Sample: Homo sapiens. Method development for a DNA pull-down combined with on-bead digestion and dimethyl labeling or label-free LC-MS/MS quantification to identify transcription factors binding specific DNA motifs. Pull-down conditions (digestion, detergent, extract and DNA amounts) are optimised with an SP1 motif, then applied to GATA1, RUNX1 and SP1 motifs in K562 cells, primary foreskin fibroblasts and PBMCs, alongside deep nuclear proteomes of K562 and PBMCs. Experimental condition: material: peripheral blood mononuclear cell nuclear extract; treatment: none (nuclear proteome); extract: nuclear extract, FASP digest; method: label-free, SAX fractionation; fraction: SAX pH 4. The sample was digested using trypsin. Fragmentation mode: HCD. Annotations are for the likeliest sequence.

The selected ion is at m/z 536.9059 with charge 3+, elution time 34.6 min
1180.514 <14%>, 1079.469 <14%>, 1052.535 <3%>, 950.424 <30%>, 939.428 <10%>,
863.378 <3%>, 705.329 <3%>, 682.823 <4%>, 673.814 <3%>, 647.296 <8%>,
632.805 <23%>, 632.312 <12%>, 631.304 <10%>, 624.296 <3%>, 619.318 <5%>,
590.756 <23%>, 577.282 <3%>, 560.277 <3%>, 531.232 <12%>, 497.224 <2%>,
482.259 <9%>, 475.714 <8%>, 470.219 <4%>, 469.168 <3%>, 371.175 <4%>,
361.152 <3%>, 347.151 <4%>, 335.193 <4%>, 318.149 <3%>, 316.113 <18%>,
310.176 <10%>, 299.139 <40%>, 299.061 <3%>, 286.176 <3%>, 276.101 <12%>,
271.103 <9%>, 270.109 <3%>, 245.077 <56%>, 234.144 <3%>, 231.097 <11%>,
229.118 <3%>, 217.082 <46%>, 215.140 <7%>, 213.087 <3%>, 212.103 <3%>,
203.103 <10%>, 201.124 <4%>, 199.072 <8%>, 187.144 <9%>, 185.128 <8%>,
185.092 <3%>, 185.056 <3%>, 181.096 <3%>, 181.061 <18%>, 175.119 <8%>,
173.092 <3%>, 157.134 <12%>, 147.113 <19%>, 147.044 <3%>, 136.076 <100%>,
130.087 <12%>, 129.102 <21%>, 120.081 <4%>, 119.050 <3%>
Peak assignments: imm F at 120.08 | y1-H2O at 129.10 | y1-NH3 at 130.09 | y1 at 147.11 | int AL-CO at 157.13 | int AL at 185.13 | int LT-CO at 187.14 | int TE-CO at 203.10 | int TE-H2O at 213.09 | int LT at 215.14 | a2 at 217.08 | int TE at 231.10 | b2 at 245.08 | int ALT at 286.18 | b3 at 316.11 | y3 at 335.19 | int SDEH at 469.17 | y8++ at 475.71 | y4 at 482.26 | prec-NH3+++ at 531.23 | y10++ at 590.76 | y5 at 619.32 | y11++ at 647.30 | y12-H2O++ at 673.81 | y12++ at 682.82 | y7 at 863.38 | y8 at 950.42 | y9 at 1079.47 | y10 at 1180.51
Rank 1: DEALTESDEHFSTK
Confidence in the match: very high
Elemental formula: C67H101N17O29 | Error: +0.5 ppm | Explained intensity: 53% | Bond coverage: 10 of 13 | Source protein: Trafficking protein particle complex subunit 10 (TRAPPC10, P48553) | Position in protein: 1098-1111